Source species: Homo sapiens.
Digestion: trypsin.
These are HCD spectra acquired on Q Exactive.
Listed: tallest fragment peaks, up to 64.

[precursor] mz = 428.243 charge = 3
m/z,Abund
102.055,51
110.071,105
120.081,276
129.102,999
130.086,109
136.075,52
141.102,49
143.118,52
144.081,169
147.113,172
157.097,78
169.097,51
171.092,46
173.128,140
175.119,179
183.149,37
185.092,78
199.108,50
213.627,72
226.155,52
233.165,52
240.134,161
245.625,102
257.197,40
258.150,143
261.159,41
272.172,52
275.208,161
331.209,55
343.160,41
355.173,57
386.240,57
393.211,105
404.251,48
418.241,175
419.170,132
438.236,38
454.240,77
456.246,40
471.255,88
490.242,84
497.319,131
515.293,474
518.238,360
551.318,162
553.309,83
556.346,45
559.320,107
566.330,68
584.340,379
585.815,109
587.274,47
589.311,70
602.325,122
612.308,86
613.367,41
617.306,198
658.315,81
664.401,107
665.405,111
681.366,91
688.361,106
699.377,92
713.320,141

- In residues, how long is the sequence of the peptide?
  It has 13 residues.

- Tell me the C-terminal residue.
  The residue is arginine (R).

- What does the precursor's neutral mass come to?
  Evaluating 3 × (m/z − 1.00728) gives 1281.707 Da.

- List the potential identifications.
  KPTGSLPSPSGVR (prob. 99%)

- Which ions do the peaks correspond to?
  y1: 175.119
b2: 226.155
y5^2: 258.150
y3: 331.209
PTGS internal: 343.160
y4: 418.241
PTGSL internal: 456.246
b5: 471.255
y5: 515.293
a6: 556.346
b6-H2O: 566.330
b6: 584.340
y6: 602.325
y7-H2O: 681.366
y7: 699.377

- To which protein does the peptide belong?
  Echinoderm microtubule-associated protein-like 1 (EML1, O00423), residues 106 to 118.

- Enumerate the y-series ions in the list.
  y1, y3, y4, y5, y6 and y7.

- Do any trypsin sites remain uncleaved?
  No missed sites.

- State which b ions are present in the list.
  b2, b5 and b6.